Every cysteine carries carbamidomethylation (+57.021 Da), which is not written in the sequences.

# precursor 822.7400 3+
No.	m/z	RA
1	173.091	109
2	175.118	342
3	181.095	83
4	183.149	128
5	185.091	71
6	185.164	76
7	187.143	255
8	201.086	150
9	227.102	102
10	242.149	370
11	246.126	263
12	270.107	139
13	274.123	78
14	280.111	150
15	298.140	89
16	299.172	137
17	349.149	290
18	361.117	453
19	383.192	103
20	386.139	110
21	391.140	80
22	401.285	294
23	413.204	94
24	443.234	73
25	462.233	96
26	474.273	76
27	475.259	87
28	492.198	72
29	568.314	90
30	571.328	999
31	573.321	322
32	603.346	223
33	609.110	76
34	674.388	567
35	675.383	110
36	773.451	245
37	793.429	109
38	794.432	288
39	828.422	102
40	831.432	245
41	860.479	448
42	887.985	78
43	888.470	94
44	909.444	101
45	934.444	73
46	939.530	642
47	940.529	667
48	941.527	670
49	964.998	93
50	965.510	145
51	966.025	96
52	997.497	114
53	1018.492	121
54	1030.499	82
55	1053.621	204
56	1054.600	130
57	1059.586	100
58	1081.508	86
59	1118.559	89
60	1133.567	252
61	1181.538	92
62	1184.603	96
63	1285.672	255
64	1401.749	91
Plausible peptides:
1) AECLAM[+15.9949]LGRYPEAQSVASDILR, probability 0.99
Formula: C104H172N30O35S2
Theoretical neutral mass: 2465.2043 Da
Error: -2.5 ppm
Intensity explained: 33%
Bonds covered: 13 of 21
Organism: Homo sapiens
Residues the ladder does not order: A1-E2, L4-M6, G8-R9, P11-E12, A13-Q14, S18-D19
Fragment assignments:
- y1, 175.118
- y3, 401.285
- y5, 603.346
- y6, 674.388
- y7, 773.451
- y8, 860.479
- y10, 1059.586
- y12, 1285.672
- y15²⁺, 831.432
- y16²⁺, 887.985
- y20²⁺, 1133.567
- b2, 201.086
- b3, 361.117
- b9, 1018.492
- b10, 1181.538
- b20-NH3²⁺, 1081.508
- a2, 173.091
- int(PEA), 298.140
Likely interfering peptide: LQGYQLPSALPPVMK, charge 2, m/z 821.46; its peaks: b2 242.149, b3 299.172, b4 462.233, y4 474.273, y5 571.328, y9 939.530

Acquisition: The sample was obtained from Homo sapiens. The sample: material: cultured cells; fraction: HILIC fraction 10. The digest was prepared with trypsin. The fragmentation method was HCD.